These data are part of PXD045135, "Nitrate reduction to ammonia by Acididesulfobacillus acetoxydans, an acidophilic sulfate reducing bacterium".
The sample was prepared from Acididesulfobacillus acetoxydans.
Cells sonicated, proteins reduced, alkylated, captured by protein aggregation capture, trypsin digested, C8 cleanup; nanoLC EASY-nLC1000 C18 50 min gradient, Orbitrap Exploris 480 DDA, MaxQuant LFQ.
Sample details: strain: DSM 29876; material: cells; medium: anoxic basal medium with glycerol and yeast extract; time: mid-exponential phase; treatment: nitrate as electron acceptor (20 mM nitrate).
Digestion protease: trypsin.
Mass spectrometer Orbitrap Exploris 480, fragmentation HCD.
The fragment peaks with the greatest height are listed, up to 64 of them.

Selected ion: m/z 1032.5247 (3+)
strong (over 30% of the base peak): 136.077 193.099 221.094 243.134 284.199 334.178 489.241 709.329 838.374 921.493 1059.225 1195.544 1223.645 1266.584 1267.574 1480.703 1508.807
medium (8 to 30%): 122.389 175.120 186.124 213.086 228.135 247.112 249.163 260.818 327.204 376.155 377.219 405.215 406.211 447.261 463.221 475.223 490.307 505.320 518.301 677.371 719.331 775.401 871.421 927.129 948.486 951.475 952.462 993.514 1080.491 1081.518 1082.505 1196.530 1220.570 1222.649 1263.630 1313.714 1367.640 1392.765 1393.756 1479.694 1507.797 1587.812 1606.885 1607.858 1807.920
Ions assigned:
- y1, 175.12
- y4, 489.24
- y6, 709.33
- y7, 838.37
- y8, 951.48
- y9, 1080.49
- y10, 1195.54
- y11, 1266.58
- y13, 1479.69
- b3, 284.20
- b4, 447.26
- b5, 518.30
- a5, 490.31
- int VIN, 327.20
- int PDY, 376.16
- int PDYV, 475.22
- immonium Y, 136.08
Top candidate: GILYAPDYVINAGGVINVADELEGYNAER
Estimated confidence: high, 90%
Not ruled out: none close
Modified residues: none
Formula: C138H211N35O46
Monoisotopic mass: 3094.5247 Da
Matched intensity: 35%
Source protein: Leucine dehydrogenase (DEACI_2530, A0A8S0WGR4)
Residues: 277-305
Organism: Acididesulfobacillus acetoxydans
Measured neutral mass: 3094.552 Da
Order taken from the database: G1-L3, P6-I16, N17-V18, G24-Y25, N26-E28
Apparently also in the isolation window: GYLEYTDLPLVSHDFNGNQASSIVDGLSTIMLGDKMVK, charge 4, m/z 1032.77; its peaks: b2 221.09, b3 334.18, b4 463.22, y4 505.32, y6 677.37, y8 921.49, y13 1392.77, y14 1507.80